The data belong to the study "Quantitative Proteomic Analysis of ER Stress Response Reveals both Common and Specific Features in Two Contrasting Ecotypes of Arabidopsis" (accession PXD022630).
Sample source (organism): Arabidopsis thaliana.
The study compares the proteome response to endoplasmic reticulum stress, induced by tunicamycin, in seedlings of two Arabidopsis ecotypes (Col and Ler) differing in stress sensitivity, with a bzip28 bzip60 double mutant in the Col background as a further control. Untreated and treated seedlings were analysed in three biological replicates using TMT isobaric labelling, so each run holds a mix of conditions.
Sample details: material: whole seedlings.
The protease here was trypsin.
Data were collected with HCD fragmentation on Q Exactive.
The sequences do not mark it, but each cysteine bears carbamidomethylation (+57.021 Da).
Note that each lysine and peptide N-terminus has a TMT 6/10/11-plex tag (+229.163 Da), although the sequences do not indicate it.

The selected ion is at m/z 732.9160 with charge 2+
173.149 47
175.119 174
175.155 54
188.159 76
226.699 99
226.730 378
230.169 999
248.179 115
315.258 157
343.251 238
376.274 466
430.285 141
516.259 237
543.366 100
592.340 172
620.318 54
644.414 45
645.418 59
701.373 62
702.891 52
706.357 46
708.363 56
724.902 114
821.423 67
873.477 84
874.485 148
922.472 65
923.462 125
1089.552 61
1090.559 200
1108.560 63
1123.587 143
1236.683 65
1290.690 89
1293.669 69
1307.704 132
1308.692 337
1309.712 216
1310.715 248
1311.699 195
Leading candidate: LSLTNDTDK
Reliability: firm, 99%
Modifications: only the fixed ones | Elemental formula: C57[13C]8H111N13[15N]2O22 | Calculated monoisotopic mass: 1463.8237 Da | Explained intensity: 42% | Bond coverage: 6 of 8 | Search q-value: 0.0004
Fragment assignments: y1 = 376.274, y3 = 592.340, y5 = 821.423, y6 = 922.472, b1 = 343.251, b2 = 430.285, b3 = 543.366, b4 = 644.414, b6 = 873.477, b8 = 1089.552, a1 = 315.258, intact tag = 230.169